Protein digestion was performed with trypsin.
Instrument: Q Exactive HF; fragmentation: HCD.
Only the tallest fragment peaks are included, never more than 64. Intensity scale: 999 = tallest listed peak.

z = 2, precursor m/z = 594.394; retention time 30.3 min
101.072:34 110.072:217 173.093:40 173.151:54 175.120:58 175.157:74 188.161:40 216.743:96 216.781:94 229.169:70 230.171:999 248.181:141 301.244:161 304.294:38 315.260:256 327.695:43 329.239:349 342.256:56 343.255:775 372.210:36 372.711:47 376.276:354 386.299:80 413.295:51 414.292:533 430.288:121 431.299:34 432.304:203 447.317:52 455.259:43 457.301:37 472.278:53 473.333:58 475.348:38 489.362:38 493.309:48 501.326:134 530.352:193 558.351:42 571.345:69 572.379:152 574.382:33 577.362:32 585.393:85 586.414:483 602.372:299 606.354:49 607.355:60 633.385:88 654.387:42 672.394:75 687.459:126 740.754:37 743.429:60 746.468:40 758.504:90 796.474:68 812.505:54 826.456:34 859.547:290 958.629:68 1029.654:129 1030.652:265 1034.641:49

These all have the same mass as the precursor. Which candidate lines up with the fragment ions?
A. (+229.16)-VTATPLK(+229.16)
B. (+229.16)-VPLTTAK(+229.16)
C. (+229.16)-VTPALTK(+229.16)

Option A: (+229.16)-VTATPLK(+229.16).

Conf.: 0.99
Assigned peaks:
376.276  y(1)
489.362  y(2)
586.414  y(3)
687.459  y(4)
758.504  y(5)
859.547  y(6)
329.239  b(1)
430.288  b(2)
501.326  b(3)
602.372  b(4)
812.505  b(6)
301.244  a(1)
473.333  a(3)
574.382  a(4)
585.393  precursor-H2O 2+
230.171  intact tag